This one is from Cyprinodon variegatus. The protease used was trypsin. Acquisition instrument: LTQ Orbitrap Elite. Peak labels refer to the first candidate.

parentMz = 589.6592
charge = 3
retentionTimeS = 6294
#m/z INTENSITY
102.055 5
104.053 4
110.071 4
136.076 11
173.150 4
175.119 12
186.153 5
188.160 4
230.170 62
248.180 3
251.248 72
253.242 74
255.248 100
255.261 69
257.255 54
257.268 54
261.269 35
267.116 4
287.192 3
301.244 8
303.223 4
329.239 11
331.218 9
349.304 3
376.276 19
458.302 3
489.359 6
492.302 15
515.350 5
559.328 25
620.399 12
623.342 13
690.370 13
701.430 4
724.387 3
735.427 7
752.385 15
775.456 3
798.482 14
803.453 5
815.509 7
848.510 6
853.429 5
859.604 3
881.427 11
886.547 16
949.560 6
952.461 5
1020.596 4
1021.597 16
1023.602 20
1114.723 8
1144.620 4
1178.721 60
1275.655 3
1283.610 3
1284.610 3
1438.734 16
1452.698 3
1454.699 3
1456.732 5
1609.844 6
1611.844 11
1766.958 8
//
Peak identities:
| m/z | ion |
|---|---|
| 102.055 | E immonium |
| 104.053 | M immonium |
| 136.076 | Y immonium |
| 175.119 | y_1 |
| 230.170 | intact tag |
| 301.244 | a_1 |
| 329.239 | b_1 |
| 492.302 | b_2 |
| 515.350 | y_2-NH3 |
| 623.342 | b_3 |
| 701.430 | y_3-NH3 |
| 724.387 | a_4 |
| 752.385 | b_4 |
| 798.482 | y_4-NH3 |
| 815.509 | y_4 |
| 853.429 | a_5 |
| 881.427 | b_5 |
| 886.547 | y_5 |
| 952.461 | b_6 |
| 1438.734 | y_9 |
| 1766.958 | precursor |
Peptide: [TMT6plex]-VYMEEAPWK[TMT6plex]R
Confidence in the match: 0.99
Modifications: a TMT 6/10/11-plex tag on the N-terminus and a TMT 6/10/11-plex tag on K9; Elemental formula: C76[13C]8H129N17[15N]2O20S; Share of listed intensity explained: 25%; Bonds covered: 7 of 9; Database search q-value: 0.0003; Stretches of unproven order: P7-K9